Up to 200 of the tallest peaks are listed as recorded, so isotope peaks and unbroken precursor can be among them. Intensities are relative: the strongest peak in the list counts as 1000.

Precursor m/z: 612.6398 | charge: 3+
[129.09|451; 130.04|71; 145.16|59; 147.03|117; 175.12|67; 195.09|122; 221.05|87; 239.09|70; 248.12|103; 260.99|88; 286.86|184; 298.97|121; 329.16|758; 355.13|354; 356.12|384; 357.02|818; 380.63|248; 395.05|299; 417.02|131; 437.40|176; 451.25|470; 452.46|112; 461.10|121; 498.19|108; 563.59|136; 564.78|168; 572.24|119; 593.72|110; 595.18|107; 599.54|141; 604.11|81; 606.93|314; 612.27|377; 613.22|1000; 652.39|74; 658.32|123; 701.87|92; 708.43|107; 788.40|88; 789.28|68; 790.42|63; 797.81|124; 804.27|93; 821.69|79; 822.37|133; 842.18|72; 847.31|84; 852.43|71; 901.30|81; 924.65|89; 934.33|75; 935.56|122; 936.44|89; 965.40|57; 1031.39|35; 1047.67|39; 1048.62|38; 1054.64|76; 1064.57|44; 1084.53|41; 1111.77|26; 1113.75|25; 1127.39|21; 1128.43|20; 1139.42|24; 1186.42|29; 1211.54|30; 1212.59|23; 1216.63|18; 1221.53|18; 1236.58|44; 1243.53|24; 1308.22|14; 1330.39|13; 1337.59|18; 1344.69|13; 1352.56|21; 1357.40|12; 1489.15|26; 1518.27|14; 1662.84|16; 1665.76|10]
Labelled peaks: 147.03 = y1 +K, 248.12 = y2 +T, 708.43 = y6, 355.13 = y6++, 822.37 = y7 +N, 935.56 = y8 +I, 1236.58 = y11 +GML, 821.69 = y14++ +HMH, 195.09 = b2 +HG, 329.16 = b6++, 788.40 = b7 +M, 395.05 = b7++, 901.30 = b8 +L, 451.25 = b8++, 564.78 = b10++ +IN, 129.09 = y1-H2O, 804.27 = y7-H2O, 1211.54 = b11-H2O, 572.24 = a5, 606.93 = precursor-H2O+++, 936.44 = y8 isotope, 1212.59 = b11-H2O isotope
Proposed peptide: HGHMHGMLINTPYVTK - 99%
PTMs: none
Calculated mass: 1834.8971 Da
Precursor mass error: +0.3 ppm
Matched intensity: 39%
Bonds covered: 9 of 15
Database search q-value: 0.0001
Source protein: acetyl-CoA carboxylase (LOC108715603, A0A1L8HZX3)
Organism: Xenopus laevis

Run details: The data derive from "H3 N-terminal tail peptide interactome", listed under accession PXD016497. This sample is of Xenopus laevis origin. Conditions of this sample: material: egg extract; extract: biotinylated H3.3 N-terminal tail peptide pull-down, streptavidin beads. Digestion of the proteins employed trypsin. The fragmentation method was HCD, and the measurements were made on Orbitrap Fusion. Fragment m/z values are accurate only to about 0.5.